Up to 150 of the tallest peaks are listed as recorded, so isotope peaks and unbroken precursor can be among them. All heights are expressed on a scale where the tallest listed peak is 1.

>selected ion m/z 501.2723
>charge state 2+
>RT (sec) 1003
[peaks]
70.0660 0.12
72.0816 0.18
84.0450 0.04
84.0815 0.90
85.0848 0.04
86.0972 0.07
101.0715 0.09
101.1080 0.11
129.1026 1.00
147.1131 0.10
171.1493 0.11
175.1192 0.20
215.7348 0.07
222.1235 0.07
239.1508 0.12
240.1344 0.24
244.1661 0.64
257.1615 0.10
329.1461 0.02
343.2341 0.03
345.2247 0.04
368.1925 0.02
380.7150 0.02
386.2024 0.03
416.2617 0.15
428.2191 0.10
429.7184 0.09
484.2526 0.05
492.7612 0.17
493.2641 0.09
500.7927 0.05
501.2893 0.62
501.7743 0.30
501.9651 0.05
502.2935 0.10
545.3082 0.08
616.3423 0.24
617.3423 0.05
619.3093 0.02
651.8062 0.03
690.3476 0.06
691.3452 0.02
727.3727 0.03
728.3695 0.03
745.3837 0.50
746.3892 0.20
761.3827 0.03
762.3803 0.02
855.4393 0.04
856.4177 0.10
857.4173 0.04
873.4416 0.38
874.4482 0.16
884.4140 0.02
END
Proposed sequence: KQEAEAAVR
Estimated confidence: high
Modifications: none
Chemical formula: C41H72N14O15
Precursor error: -0.1 ppm
Bond coverage: 7 of 8
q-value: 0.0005
Protein: DnaJ homolog subfamily C member 11 (Dnajc11, Q5U458)
Protein's organism: Mus musculus
Assignments:
Imm-V 72.0816
Imm-E-H2O 84.0450
Imm-K-NH3 84.0815
Imm-K-NH3 13C 85.0848
Imm-Q 101.0715
a1 101.1080
y1 175.1192
b2-H2O 239.1508
b2-NH3 240.1344
b2 257.1615
int QEA 329.1461
y3 345.2247
b3-H2O 368.1925
b3 386.2024
y4 416.2617
y8-H2O++ 428.2191
prec-NH3++ 492.7612
prec-NH3++ 13C 493.2641
y5 545.3082
y6 616.3423
y6 13C 617.3423
y7-H2O 727.3727
y7-H2O 13C 728.3695
y7 745.3837
y7 13C 746.3892
y8-H2O 855.4393
y8-NH3 856.4177
y8-NH3 13C 857.4173
y8 873.4416
y8 13C 874.4482

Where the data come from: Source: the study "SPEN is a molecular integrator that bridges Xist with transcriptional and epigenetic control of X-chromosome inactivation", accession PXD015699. Sample origin: Mus musculus. Recorded for this sample: material: nuclear extract; extract: GFP-trap immunoprecipitate. The proteins underwent trypsin digestion. The peptide ions were fragmented by HCD; the mass spectrometer was Q Exactive HF-X.